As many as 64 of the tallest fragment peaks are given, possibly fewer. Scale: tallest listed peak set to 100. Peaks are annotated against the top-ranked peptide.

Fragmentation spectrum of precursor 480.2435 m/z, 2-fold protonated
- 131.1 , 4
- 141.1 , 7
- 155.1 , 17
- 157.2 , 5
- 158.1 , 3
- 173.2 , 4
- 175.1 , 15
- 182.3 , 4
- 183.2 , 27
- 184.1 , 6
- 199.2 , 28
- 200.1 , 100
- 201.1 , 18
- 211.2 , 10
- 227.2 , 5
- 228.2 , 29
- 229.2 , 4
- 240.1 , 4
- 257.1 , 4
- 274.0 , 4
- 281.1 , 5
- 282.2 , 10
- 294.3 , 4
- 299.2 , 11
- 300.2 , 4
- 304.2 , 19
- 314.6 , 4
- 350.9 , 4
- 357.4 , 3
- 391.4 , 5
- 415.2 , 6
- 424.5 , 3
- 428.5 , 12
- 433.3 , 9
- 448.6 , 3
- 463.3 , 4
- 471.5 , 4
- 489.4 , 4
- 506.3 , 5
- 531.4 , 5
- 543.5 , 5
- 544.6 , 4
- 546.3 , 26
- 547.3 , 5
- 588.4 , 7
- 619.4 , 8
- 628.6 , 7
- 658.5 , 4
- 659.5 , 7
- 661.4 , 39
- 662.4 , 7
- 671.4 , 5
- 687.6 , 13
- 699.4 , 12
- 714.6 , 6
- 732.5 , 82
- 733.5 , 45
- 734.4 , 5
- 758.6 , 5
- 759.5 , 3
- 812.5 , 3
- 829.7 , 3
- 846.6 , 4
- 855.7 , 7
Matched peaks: y1 +R = 175.1; y2 +E = 304.2; y3 +E = 433.3; y4 +L = 546.3; y5 +D = 661.4; y6 +A = 732.5; b2 +NL = 228.2; b3 +A = 299.2; y1-H2O = 157.2; y3-H2O = 415.2; b2-NH3 = 211.2; b3-NH3 = 282.2; a2 = 200.1; y4 iso1 = 547.3; y5 iso1 = 662.4; y6 iso1 = 733.5
Call: NLADLEER (99%)
Formula: C39H66N12O16
Precursor error: +0.5 ppm
Intensity explained: 57%
Bond coverage: 6 of 7
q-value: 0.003
Species: Methylorubrum extorquens
Observed mass: 958.472 Da

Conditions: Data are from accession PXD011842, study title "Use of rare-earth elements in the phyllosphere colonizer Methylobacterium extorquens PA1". Material from Methylorubrum extorquens PA1 was analysed. Conditions of this sample: strain: PA1; material: bacterial cells. The digest was prepared with trypsin. How were the spectra acquired? On Orbitrap Fusion, using HCD. Fragment tolerance: 0.5 m/z.